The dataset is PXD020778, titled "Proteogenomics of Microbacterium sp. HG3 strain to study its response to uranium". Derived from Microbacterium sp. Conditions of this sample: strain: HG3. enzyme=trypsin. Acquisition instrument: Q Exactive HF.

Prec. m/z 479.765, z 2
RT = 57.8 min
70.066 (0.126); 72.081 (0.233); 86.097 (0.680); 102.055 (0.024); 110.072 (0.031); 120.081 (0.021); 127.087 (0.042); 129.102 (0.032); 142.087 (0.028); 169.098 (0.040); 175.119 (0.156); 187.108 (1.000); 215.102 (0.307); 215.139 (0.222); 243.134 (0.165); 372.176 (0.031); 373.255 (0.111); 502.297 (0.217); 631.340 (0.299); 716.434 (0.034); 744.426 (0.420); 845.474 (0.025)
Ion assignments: y1 +R 175.119; y3 +VV 373.255; y4 +E 502.297; y5 +E 631.340; y6 +L 744.426; b2 +DV 215.102; a2 187.108; internal-LE-CO 215.139; internal-LE 243.134; internal-LEE 372.176; V immonium 72.081; L/I immonium 86.097; E immonium 102.055
Top hit: DVLEEVVR
Reliability: 99%
PTMs: none | Formula: C41H71N11O15 | Calculated monoisotopic mass: 957.5131 Da | Intensity explained: 91% | Bond coverage: 5 of 7 | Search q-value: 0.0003 | Neutral mass: 957.515 Da